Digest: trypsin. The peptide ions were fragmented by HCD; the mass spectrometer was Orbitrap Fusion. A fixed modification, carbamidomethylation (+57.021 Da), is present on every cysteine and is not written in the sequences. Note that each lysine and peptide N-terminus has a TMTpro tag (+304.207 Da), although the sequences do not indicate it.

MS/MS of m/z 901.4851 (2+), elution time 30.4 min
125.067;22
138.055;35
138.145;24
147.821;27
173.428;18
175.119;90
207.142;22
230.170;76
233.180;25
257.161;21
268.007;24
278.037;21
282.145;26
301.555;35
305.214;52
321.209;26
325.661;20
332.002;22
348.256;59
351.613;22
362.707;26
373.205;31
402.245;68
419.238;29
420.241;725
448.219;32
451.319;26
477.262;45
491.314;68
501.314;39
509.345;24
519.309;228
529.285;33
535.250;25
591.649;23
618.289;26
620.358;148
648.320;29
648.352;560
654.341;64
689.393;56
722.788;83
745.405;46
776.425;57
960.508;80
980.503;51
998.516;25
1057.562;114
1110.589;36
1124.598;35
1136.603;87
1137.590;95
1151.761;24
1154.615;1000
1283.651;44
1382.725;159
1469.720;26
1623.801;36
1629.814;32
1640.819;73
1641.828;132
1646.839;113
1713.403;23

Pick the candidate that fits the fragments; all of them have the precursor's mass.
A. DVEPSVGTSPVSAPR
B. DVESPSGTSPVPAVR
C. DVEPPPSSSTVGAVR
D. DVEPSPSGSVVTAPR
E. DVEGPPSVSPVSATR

Answer: C, DVEPPPSSSTVGAVR.

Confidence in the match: high
Assigned peaks:
1154.62	y12
420.24	b1
648.35	b3
519.31	b2
1382.73	y14
620.36	a3
1057.56	y11
1137.59	y12-NH3
175.12	y1
1136.60	y12-H2O
960.51	y10
402.25	y4
491.31	a2
776.43	y8
689.39	y7
305.21	whole tag
745.41	b4
1283.65	y13
501.31	y5
529.29	y11^2
282.15	int. PPS
257.16	y2-NH3